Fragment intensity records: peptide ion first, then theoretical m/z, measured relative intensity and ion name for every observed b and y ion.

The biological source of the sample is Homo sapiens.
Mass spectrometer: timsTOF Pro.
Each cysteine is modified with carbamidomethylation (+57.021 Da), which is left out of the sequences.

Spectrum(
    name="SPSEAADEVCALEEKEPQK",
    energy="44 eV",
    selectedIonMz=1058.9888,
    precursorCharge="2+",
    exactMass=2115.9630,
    peak_mz=[372.224, 401.167, 472.204, 501.267, 629.362, 658.268, 758.404, 787.310, 886.379, 887.447, 1071.568, 1231.599, 1574.737],
    RelativeIntensity=[2856, 3571, 7143, 3857, 7714, 6572, 3713, 4714, 9999, 3427, 7714, 3427, 3142],
    assignment=["y3", "b4", "b5", "y4", "y5", "b7", "y6", "b8", "b9", "y7", "y9", "y10", "y13"]
)

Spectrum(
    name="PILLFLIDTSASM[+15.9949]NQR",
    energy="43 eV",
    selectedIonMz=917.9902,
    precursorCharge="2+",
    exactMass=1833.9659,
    peak_mz=[211.144, 303.178, 324.228, 417.220, 437.312, 564.256, 584.381, 651.288, 697.465, 722.325, 809.357, 810.549, 910.405, 925.576, 1025.432, 1026.623, 1113.655, 1138.516, 1251.600, 1271.725, 1398.668, 1511.752],
    RelativeIntensity=[3491, 2690, 5234, 1527, 4472, 1964, 9999, 3308, 4655, 2473, 364, 3708, 2654, 873, 3818, 2546, 836, 2036, 1564, 1527, 2727, 1490],
    assignment=["b2", "y2", "b3", "y3", "b4", "y4", "b5", "y5", "b6", "y6", "y7", "b7", "y8", "b8", "y9", "b9", "b10", "y10", "y11", "b12", "y12", "y13"]
)

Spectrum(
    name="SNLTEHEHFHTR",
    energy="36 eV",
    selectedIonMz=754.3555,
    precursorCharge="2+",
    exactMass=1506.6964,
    peak_mz=[413.226, 697.353, 826.395, 948.417, 963.454, 1092.497, 1193.545],
    RelativeIntensity=[5092, 9999, 6508, 4340, 5092, 2829, 3867],
    assignment=["y3", "y5", "y6", "b8", "y7", "y8", "y9"]
)

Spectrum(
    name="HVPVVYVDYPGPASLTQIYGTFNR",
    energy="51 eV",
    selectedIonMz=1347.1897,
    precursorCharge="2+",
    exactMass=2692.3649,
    peak_mz=[433.256, 532.324, 537.278, 695.388, 1072.546, 1169.599],
    RelativeIntensity=[8598, 5263, 3684, 4912, 4560, 9999],
    assignment=["b4", "b5", "y4", "b6", "b9", "b10"]
)

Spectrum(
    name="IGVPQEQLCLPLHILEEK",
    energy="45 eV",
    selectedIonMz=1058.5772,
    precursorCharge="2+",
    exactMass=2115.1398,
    peak_mz=[495.293, 518.282, 624.335, 631.366, 752.394, 768.425, 865.478, 978.562, 1025.508, 1091.646, 1138.593],
    RelativeIntensity=[9999, 7143, 6855, 7284, 7714, 6000, 6000, 3713, 6000, 1714, 6572],
    assignment=["b5", "y4", "b6", "y5", "b7", "y6", "b8", "y8", "b9", "y9", "b10"]
)

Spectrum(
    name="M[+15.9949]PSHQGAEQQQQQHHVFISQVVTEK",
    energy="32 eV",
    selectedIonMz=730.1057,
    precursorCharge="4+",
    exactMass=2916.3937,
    peak_mz=[245.095, 327.637, 332.127, 363.155, 377.203, 427.677, 469.186, 476.271, 491.706, 525.795, 555.735, 575.329, 575.340, 597.245, 619.765, 643.859, 654.266, 683.794, 703.398, 712.388, 725.304, 747.823, 776.418, 790.430, 840.447, 854.346, 884.882, 903.515, 904.476, 934.416, 968.505, 982.405, 1007.951, 1032.535, 1050.583, 1064.493, 1097.056, 1108.009, 1110.463, 1149.651, 1161.085, 1172.038, 1286.710],
    RelativeIntensity=[3305, 3217, 1888, 4978, 2746, 3217, 1631, 3347, 8627, 2274, 4292, 3733, 5151, 1545, 4077, 3217, 2961, 2318, 1503, 9999, 4636, 3047, 3217, 2790, 2318, 1330, 1760, 5151, 3091, 3047, 6049, 1846, 3047, 2403, 1760, 1588, 429, 1159, 2917, 2876, 3005, 2661, 2531],
    assignment=["b2", "b6^2", "b3", "b7^2", "y3", "b8^2", "b4", "y4", "b9^2", "y9^2", "b10^2", "y10^2", "y5", "b5", "b11^2", "y11^2", "b6", "b12^2", "y6", "y12^2", "b7", "b13^2", "y13^2", "y7", "y14^2", "b8", "b15^2", "y8", "y15^2", "b16^2", "y16^2", "b9", "b17^2", "y17^2", "y9", "b18^2", "y18^2", "b19^2", "b10", "y10", "y20^2", "b20^2", "y11"]
)

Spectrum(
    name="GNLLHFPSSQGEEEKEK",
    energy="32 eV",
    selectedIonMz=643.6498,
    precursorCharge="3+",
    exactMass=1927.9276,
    peak_mz=[276.155, 285.156, 390.214, 396.193, 404.250, 424.703, 533.293, 535.299, 541.275, 569.786, 575.765, 624.291, 662.336, 682.367, 697.825, 698.828, 766.355, 779.420, 791.378, 822.897, 848.400, 866.452, 879.439, 891.918, 936.460, 953.484, 976.458, 1063.490, 1081.542, 1247.575, 1394.643],
    RelativeIntensity=[3708, 5751, 4462, 3654, 2365, 5214, 4033, 5214, 3386, 2043, 3708, 3601, 3601, 6825, 2903, 2688, 8012, 3278, 2741, 3547, 9999, 1559, 3654, 3386, 1290, 591, 3818, 2204, 1612, 1398, 1827],
    assignment=["y2", "b3", "b7^2", "y6^2", "y3", "y7^2", "y4", "b5", "b10^2", "b11^2", "y10^2", "y11^2", "y5", "b6", "y12^2", "b13^2", "y13^2", "b7", "y6", "y14^2", "y7", "b8", "y15^2", "b16^2", "y16^2", "b9", "y8", "y9", "b10", "y11", "y12"]
)

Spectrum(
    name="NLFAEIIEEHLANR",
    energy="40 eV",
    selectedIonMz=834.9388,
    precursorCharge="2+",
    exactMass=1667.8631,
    peak_mz=[228.134, 289.162, 360.199, 375.203, 446.240, 473.283, 575.282, 610.342, 688.366, 739.385, 801.451, 868.427, 930.493, 981.511, 1059.536, 1094.595, 1196.595, 1223.638, 1294.675, 1309.679, 1441.743],
    RelativeIntensity=[3091, 2624, 2566, 7026, 3964, 2157, 8686, 6415, 6879, 4255, 1604, 9999, 1399, 6791, 1516, 3818, 292, 3674, 2712, 1195, 3498],
    assignment=["b2", "y2", "y3", "b3", "b4", "y4", "b5", "y5", "b6", "y6", "b7", "y7", "b8", "y8", "b9", "y9", "b10", "y10", "y11", "b11", "y12"]
)

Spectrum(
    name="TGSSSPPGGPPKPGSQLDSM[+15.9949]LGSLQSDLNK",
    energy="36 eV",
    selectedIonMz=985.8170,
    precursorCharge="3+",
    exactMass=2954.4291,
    peak_mz=[374.240, 420.173, 517.225, 576.299, 654.827, 728.321, 766.889, 824.402, 832.912, 904.473, 941.436, 953.465, 961.495, 997.978, 1070.005, 1074.579, 1126.547, 1220.113, 1221.614, 1268.639, 1291.606, 1291.628, 1308.646, 1405.169],
    RelativeIntensity=[5522, 4570, 8095, 1047, 7807, 3523, 5810, 9809, 6000, 5620, 8285, 4760, 2095, 2571, 4189, 2856, 8188, 5048, 6093, 2571, 5239, 9999, 3999, 6191],
    assignment=["y3", "b5", "b6", "y5", "y12^2", "b9", "b17^2", "b18^2", "y15^2", "y8", "b20^2", "y18^2", "y9", "b21^2", "b23^2", "y10", "b24^2", "y24^2", "y11", "y25^2", "b27^2", "b15", "y12", "b29^2"]
)

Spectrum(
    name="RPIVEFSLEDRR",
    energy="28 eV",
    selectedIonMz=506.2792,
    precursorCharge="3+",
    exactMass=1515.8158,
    peak_mz=[166.114, 223.627, 254.161, 331.220, 344.690, 367.245, 388.206, 446.247, 461.741, 466.314, 526.262, 536.295, 575.290, 575.796, 595.356, 632.338, 671.859, 680.865, 688.374, 742.425, 775.406, 829.457, 922.474, 942.541, 1071.583, 1186.610, 1263.669],
    RelativeIntensity=[2578, 2871, 734, 1677, 1321, 1970, 1510, 1949, 1321, 1593, 1195, 1027, 2495, 2536, 5512, 1069, 2766, 9999, 545, 2663, 818, 2746, 944, 881, 2369, 1237, 566],
    assignment=["y2^2", "y3^2", "b2", "y2", "y5^2", "b3", "y6^2", "y3", "y7^2", "b4", "y8^2", "b9^2", "y4", "y9^2", "b5", "y10^2", "b11^2", "y11^2", "y5", "b6", "y6", "b7", "y7", "b8", "b9", "b10", "y10"]
)

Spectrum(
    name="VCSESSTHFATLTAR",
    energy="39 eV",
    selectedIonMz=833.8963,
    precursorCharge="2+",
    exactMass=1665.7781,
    peak_mz=[347.138, 347.204, 561.336, 632.373, 779.441, 888.352, 916.500, 1017.548, 1035.420],
    RelativeIntensity=[1617, 6762, 5585, 9999, 9706, 6323, 9853, 1765, 1471],
    assignment=["b3", "y3", "y5", "y6", "y7", "b8", "y8", "y9", "b9"]
)